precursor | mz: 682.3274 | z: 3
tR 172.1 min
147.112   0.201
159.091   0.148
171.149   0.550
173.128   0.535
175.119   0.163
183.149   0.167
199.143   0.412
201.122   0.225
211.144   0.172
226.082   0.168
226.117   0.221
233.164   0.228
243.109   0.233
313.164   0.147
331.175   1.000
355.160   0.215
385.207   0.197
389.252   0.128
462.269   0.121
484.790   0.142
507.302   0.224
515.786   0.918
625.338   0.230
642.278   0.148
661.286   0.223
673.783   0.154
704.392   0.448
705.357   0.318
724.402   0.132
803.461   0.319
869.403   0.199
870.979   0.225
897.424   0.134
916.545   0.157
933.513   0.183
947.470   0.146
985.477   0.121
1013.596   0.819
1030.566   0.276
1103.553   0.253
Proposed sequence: VVADPQESAYNM[+15.9949]VYLW[+15.9949]K - favoured
Measured neutral mass: 2043.960 Da
Peak assignments: y1 147.112, imm. W 159.091, a2 171.149, b2 199.143, y2-H2O 331.175, int(PQE) 355.160, b4 385.207, y3 462.269, y4 625.338, y5 724.402, b9 897.424, y7 985.477

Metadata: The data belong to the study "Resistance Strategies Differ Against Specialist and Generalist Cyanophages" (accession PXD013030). Experimental condition: organism: Synechococcus; treatment: cyanophage infection. For digestion, trypsin was used. Fragmentation: HCD; instrument: Q Exactive.